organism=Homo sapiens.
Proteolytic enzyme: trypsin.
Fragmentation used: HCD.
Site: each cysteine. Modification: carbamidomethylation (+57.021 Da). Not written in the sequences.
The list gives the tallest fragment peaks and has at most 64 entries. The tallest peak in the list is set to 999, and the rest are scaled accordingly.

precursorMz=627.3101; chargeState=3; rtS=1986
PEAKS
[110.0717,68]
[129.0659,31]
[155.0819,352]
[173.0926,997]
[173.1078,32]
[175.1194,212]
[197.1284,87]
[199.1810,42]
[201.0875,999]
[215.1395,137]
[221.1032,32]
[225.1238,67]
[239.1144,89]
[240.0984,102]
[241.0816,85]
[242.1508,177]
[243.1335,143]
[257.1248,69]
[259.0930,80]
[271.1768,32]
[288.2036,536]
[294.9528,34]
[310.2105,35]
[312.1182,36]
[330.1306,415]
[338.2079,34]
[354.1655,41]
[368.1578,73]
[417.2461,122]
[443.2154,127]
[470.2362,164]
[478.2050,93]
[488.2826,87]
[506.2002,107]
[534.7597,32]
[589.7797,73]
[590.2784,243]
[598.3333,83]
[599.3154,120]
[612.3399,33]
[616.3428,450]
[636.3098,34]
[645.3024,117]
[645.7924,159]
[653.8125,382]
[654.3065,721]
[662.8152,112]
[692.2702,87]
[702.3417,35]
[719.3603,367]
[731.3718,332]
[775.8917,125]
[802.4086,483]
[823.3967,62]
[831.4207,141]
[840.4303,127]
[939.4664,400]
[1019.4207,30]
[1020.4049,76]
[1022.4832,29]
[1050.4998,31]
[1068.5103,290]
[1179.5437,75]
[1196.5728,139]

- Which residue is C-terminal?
  R, arginine.

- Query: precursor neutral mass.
  The neutral mass is 1878.908 Da, from (m/z − 1.00728) × 3.

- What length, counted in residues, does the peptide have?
  Peptide length = 16 residues.

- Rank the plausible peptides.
  AEELIQQEHADQAEIR
Est. probability: 99%

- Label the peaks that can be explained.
  110.0717 is H immonium, 173.0926 is a2, 175.1194 is y1, 201.0875 is b2, 215.1395 is int EL-CO, 225.1238 is int EL-H2O, 241.0816 is int EE-H2O, 242.1508 is int IQ, 243.1335 is int EL, 257.1248 is int QQ, 259.0930 is int EE, 271.1768 is y2-NH3, 288.2036 is y2, 312.1182 is b3-H2O, 330.1306 is b3, 417.2461 is y3, 443.2154 is b4, 470.2362 is y8²⁺, 488.2826 is y4, 534.7597 is y9²⁺, 589.7797 is y10-H2O²⁺, 590.2784 is y10-NH3²⁺, 598.3333 is y5-H2O, 599.3154 is y5-NH3, 616.3428 is y5, 653.8125 is y11-H2O²⁺, 654.3065 is y11-NH3²⁺, 662.8152 is y11²⁺, 719.3603 is y12²⁺, 731.3718 is y6, 802.4086 is y7, 831.4207 is y14-H2O²⁺, 840.4303 is y14²⁺, 939.4664 is y8, 1050.4998 is y9-H2O, 1068.5103 is y9, 1179.5437 is y10-NH3, 1196.5728 is y10

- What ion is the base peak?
  At m/z 201.0875: b2, corresponding to the first 2 residues (AE), charge 1+.

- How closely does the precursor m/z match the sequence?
  The calculated m/z is 627.3097, so the error is +0.7 ppm.

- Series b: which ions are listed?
  b2, b3 and b4.